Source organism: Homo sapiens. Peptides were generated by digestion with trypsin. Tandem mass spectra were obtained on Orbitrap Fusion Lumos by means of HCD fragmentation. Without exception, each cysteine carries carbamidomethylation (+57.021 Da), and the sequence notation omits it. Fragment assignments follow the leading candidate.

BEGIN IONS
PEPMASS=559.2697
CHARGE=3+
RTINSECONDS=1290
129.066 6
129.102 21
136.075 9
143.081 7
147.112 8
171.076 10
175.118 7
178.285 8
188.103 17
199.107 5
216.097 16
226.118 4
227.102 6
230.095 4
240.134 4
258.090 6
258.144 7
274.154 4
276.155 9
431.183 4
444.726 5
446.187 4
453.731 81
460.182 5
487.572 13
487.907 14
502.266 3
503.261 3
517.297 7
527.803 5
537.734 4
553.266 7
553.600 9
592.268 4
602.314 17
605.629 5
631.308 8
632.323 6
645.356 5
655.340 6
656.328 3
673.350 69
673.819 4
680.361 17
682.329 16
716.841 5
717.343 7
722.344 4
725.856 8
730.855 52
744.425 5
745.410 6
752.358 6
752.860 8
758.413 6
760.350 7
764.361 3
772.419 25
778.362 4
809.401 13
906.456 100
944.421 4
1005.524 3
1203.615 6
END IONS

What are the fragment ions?
mz,ion
129.102,y1-H2O
147.112,y1
188.103,a2
216.097,b2
258.144,y2-H2O
276.155,y2
487.572,y12^3
487.907,y12^3 13C
517.297,y4
553.266,p-H2O^3
553.600,p-NH3^3
602.314,y10^2
632.323,y5
673.819,y11-NH3^2
682.329,y11^2
722.344,y12-NH3^2
730.855,y12^2
745.410,y6
1203.615,y10

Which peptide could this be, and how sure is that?
NTPCSENKLDIQEK - 99%